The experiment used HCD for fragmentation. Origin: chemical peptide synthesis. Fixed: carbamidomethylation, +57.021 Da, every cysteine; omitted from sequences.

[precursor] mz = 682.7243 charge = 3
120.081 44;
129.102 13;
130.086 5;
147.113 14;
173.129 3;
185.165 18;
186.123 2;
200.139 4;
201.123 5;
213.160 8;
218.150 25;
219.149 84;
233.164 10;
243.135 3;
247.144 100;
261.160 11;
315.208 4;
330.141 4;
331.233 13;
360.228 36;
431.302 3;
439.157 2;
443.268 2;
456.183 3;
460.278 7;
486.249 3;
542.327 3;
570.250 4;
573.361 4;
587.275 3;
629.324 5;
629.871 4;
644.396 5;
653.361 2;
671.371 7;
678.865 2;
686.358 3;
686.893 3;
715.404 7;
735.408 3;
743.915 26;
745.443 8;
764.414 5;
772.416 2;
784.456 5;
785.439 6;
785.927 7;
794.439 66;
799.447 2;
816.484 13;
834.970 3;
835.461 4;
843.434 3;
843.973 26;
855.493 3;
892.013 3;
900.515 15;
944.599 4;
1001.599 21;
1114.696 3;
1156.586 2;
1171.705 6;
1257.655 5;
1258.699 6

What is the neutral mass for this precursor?
2045.151 Da, the result of (m/z minus 1.00728) times 3.

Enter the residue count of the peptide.
It has 21 residues.

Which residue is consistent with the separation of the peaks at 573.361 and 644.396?
The distance between the peaks is 71.035, which fits the residue mass of alanine (A), 71.037.

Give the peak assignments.
120.081 is immonium F, 129.102 is y_1-H2O, 130.086 is y_1-NH3, 147.113 is y_1, 185.165 is LV-CO internal, 186.123 is GK internal, 200.139 is y_2-H2O, 201.123 is y_2-NH3, 213.160 is LV internal, 218.150 is y_2, 219.149 is a_2, 233.164 is FL-CO internal, 243.135 is LE internal, 247.144 is b_2, 261.160 is FL internal, 330.141 is TGGN internal, 331.233 is y_3, 360.228 is b_3, 460.278 is y_4, 573.361 is y_5, 629.871 is y_13++, 644.396 is y_6, 686.893 is y_14++, 715.404 is y_15++, 735.408 is y_16-NH3++, 743.915 is y_16++, 745.443 is y_7, 785.439 is b_17-NH3++, 785.927 is y_17-NH3++, 794.439 is y_17++, 816.484 is y_8, 834.970 is y_18-H2O++, 835.461 is y_18-NH3++, 843.973 is y_18++, 900.515 is y_19++, 1001.599 is y_10, 1171.705 is y_12

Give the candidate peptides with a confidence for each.
VFLVTGGNSGIGKATALEIAK
Match probability: 99%

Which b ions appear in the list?
b2 and b3.

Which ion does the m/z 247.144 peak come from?
For m/z 247.144, the assignment is b_2: the first 2 residues (VF), charge 1+.

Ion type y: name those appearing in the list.
y1, y2, y3, y4, y5, y6, y7, y8, y10, y12, y13, y14, y15, y16, y17, y18 and y19.